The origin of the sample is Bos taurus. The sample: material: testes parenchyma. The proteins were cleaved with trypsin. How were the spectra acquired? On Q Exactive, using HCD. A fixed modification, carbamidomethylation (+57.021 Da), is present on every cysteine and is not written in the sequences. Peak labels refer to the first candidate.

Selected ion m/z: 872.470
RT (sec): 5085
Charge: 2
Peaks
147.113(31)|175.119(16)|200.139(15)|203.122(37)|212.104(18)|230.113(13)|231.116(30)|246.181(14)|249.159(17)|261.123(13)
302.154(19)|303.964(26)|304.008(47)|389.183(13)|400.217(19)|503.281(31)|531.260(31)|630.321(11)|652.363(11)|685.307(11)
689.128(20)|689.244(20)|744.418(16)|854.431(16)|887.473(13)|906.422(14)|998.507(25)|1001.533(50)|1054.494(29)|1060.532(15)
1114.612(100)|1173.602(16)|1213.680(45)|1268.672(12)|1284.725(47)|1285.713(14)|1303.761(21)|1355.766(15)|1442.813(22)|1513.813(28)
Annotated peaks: 1114.612 y9; 1001.533 y8; 1284.725 y11; 1213.680 y10; 203.122 a2; 503.281 y4; 531.260 b6; 147.113 y1; 231.116 b2; 1513.813 y14; 1442.813 y13; 302.154 b3; 212.104 int(ASA-H2O); 854.431 b9-H2O; 744.418 y6; 1355.766 y12; 246.181 y2; 230.113 int(ASA); 389.183 b4; 630.321 b7
Sequences that fit:
  MVASAAVLEQQLEQVK (0.99)
Source protein: Golgin A3 (GOLGA3, A0AAA9SFD3); Position in protein: 676-691; Protein's organism: Bos taurus; Measured neutral mass: 1742.925 Da; Order taken from the database: M1-V2, E9-Q10, Q11-L12, E13-Q14